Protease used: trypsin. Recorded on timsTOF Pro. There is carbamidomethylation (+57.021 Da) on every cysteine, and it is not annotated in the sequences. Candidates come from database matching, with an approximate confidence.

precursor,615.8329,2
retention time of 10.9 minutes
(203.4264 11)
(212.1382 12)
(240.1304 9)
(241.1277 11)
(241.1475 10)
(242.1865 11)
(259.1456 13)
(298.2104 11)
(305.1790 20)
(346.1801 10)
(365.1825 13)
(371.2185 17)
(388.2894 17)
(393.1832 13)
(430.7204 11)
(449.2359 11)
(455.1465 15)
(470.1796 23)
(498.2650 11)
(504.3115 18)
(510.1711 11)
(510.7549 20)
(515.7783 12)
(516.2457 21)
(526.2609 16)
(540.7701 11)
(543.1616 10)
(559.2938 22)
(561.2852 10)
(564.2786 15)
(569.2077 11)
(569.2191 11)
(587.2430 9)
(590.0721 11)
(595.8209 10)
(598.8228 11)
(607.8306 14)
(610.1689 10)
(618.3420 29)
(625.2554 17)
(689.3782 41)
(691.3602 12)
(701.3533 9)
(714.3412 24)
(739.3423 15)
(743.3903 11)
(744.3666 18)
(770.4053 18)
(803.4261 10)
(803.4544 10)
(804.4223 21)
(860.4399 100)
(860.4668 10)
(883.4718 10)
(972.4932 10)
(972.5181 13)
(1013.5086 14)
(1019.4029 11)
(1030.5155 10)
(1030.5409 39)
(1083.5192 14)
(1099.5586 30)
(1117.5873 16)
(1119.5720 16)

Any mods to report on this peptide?
No, there is none to report.

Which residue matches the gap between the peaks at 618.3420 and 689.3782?
The residue matching the gap of 71.0362 is alanine (A), residue mass 71.0371.

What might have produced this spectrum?
1. LSGIGNADDLKK [confident, 99%]

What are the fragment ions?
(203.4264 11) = none
(212.1382 12) = none
(240.1304 9) = b3-H2O
(241.1277 11) = none
(241.1475 10) = none
(242.1865 11) = none
(259.1456 13) = none
(298.2104 11) = none
(305.1790 20) = none
(346.1801 10) = none
(365.1825 13) = none
(371.2185 17) = none
(388.2894 17) = y3
(393.1832 13) = none
(430.7204 11) = y8++
(449.2359 11) = none
(455.1465 15) = none
(470.1796 23) = none
(498.2650 11) = none
(504.3115 18) = none
(510.1711 11) = none
(510.7549 20) = none
(515.7783 12) = y10++
(516.2457 21) = none
(526.2609 16) = none
(540.7701 11) = none
(543.1616 10) = none
(559.2938 22) = y11++
(561.2852 10) = none
(564.2786 15) = none
(569.2077 11) = none
(569.2191 11) = none
(587.2430 9) = none
(590.0721 11) = none
(595.8209 10) = none
(598.8228 11) = none
(607.8306 14) = none
(610.1689 10) = none
(618.3420 29) = y5
(625.2554 17) = none
(689.3782 41) = y6
(691.3602 12) = none
(701.3533 9) = none
(714.3412 24) = none
(739.3423 15) = none
(743.3903 11) = none
(744.3666 18) = none
(770.4053 18) = none
(803.4261 10) = y7
(803.4544 10) = none
(804.4223 21) = none
(860.4399 100) = y8
(860.4668 10) = none
(883.4718 10) = none
(972.4932 10) = none
(972.5181 13) = none
(1013.5086 14) = y10-NH3
(1019.4029 11) = none
(1030.5155 10) = none
(1030.5409 39) = y10
(1083.5192 14) = none
(1099.5586 30) = y11-H2O
(1117.5873 16) = y11
(1119.5720 16) = none

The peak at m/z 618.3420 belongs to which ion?
m/z 618.3420, ion y5, the last 5 residues (DDLKK), charge 1+.

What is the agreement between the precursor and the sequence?
m/z (calc) = 615.8381; error = -8.4 ppm.

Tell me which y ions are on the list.
y3, y5, y6, y7, y8, y10 and y11.

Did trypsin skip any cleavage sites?
The peptide has 1, after K11.